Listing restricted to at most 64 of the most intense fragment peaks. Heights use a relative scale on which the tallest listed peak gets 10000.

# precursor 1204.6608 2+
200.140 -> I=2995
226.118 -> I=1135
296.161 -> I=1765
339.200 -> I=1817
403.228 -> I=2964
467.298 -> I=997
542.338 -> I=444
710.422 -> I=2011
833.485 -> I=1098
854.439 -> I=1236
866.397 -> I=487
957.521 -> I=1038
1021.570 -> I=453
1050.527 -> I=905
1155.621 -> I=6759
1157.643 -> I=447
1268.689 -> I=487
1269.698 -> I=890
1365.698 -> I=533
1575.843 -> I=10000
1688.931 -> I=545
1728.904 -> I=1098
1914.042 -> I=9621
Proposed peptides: {"(-17.03)-QLAAKPQLPITTLALNYADAGQK": "highly likely, 90%"}
Error: -1.7 ppm
Explained intensity: 73%
Bond coverage: 9 of 22
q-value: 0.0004
Protein: Lipoprotein (PP_1325, Q88N87)
Location: 328-350
Order not fixed by the main ion series: Q1-A3, P6-Q7, P9-I10, T11-L13, A14-L15, N16-D19, A20-K23
Ions assigned: 403.228: y4; 866.397: y8; 1050.527: y10; 1365.698: y13; 1575.843: y15; 1688.931: y16; 1914.042: y18; 957.521: y18^2+; 1021.570: y19^2+; 296.161: b3; 833.485: b8; 200.140: internal AK; 226.118: internal PQ; 339.200: internal PQL; 467.298: internal KPQL

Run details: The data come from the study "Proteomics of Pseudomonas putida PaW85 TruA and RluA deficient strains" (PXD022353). The specimen is from Pseudomonas putida KT2440. Recorded for this sample: strain: PaW85 (KT2440 isogenic); material: whole cells; genotype: wild type; medium: M9 glucose + casamino acids; time: mid-log phase. Protein cleavage by trypsin. The data come from LTQ Orbitrap XL.